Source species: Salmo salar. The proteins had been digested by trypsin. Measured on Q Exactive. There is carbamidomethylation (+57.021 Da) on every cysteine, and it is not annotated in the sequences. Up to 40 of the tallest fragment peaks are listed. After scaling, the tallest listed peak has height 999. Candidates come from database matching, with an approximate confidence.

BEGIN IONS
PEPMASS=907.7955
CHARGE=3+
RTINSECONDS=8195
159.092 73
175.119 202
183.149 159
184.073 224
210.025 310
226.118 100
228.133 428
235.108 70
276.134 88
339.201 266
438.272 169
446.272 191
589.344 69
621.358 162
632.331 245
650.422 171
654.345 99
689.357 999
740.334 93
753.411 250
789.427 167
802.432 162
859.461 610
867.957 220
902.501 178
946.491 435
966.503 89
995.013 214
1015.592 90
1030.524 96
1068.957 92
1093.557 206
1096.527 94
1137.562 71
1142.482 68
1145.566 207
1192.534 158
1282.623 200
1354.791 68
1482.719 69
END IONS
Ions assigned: 175.119 (y1+), 446.272 (y4+), 632.331 (y6+), 689.357 (y7+), 802.432 (y8+), 859.461 (y9+), 946.491 (y10+), 1093.557 (y11+), 650.422 (b7+), 228.133 (int GLG), 235.108 (int FS), 276.134 (int FQ), 438.272 (int PGLGI)
Proposed sequence: VLPGLGISEVFQDSADFSGIGGETGLR
Estimated confidence: strong, 90%
Formula: C120H189N31O41
Share of listed intensity explained: 51%
Source protein: Serpin peptidase inhibitor, clade A (Alpha-1 antiproteinase, antitrypsin), member 10a (serpina10a, A0A1S3MC75)
Measured neutral mass: 2720.365 Da
Order not fixed by the main ion series: V1-I7, S8-D16, G22-E23, T24-L26